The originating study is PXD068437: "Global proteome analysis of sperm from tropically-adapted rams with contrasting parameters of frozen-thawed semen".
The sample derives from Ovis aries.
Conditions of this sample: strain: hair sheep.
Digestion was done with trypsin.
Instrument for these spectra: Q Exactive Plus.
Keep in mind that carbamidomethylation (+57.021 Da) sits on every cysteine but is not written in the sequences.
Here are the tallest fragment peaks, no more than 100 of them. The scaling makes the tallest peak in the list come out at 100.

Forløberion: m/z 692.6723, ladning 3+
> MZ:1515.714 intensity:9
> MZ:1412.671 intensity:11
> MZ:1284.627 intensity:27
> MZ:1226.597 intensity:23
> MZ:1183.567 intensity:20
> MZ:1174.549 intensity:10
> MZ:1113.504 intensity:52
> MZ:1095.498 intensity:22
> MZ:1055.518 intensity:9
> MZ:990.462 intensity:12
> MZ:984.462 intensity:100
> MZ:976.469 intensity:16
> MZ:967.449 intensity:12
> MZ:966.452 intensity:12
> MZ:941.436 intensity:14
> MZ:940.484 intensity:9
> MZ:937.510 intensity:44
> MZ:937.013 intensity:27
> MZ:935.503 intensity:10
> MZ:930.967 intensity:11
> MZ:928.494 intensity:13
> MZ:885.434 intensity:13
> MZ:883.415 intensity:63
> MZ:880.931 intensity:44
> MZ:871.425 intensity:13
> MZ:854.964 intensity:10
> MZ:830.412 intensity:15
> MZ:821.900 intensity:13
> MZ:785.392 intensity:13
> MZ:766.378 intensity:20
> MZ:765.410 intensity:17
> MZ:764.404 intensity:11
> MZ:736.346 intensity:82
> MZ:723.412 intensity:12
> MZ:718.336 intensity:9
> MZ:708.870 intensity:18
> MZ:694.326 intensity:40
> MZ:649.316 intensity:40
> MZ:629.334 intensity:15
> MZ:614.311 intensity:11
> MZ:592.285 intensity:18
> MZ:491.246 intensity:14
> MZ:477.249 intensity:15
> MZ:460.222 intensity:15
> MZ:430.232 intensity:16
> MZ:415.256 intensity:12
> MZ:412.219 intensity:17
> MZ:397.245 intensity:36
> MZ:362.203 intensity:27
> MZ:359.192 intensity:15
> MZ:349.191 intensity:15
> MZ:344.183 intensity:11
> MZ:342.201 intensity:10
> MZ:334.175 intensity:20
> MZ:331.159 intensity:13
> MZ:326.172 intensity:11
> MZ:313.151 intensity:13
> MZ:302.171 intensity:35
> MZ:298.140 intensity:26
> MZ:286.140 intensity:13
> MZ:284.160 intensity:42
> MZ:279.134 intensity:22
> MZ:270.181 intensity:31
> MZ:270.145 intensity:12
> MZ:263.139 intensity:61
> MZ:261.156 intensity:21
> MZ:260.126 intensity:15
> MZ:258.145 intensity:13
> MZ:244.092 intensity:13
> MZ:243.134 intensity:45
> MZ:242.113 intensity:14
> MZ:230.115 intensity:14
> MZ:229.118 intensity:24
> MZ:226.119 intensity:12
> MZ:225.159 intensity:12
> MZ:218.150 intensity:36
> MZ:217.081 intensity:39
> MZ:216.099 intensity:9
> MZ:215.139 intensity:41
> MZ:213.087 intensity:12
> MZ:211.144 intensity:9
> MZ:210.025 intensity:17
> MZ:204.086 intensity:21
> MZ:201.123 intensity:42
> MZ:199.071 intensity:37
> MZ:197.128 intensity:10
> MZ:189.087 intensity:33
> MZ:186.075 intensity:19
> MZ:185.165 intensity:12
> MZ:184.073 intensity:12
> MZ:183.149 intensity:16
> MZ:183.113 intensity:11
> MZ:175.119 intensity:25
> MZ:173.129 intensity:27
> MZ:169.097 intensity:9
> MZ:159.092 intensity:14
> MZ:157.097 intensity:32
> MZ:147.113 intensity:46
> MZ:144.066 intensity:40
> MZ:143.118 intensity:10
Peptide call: DTVTQDNGIRPSSLDQMAK
Probability: 99%
Also possible: none
Modifications: none; Chemical formula: C84H142N26O33S; Calculated mass: 2074.9953 Da; Explained intensity: 26%; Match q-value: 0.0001; Precursor neutral mass: 2074.995 Da
Assigned peaks:
147.113: y1
189.087: a2
199.071: b2-H2O
201.123: y2-NH3
217.081: b2
218.150: y2
284.160: internal TVT-H2O
298.140: b3-H2O
302.171: internal TVT
344.183: y6-H2O(2+)
349.191: y3
430.232: internal TVTQ
460.222: y4-NH3
477.249: y4
592.285: y5
708.870: y13(2+)
766.378: y14(2+)
821.900: y15-NH3(2+)
830.412: y15(2+)
880.931: y16(2+)
976.469: y9
1284.627: b12
Likely interfering peptide: GVLETFSGTETNK [z=2] - b2 157.097, y2 261.156, b3 270.181, y3 362.203, y4 491.246, y6 649.316, y7 736.346, y8 883.415, y9 984.462, y10 1113.504, y11 1226.597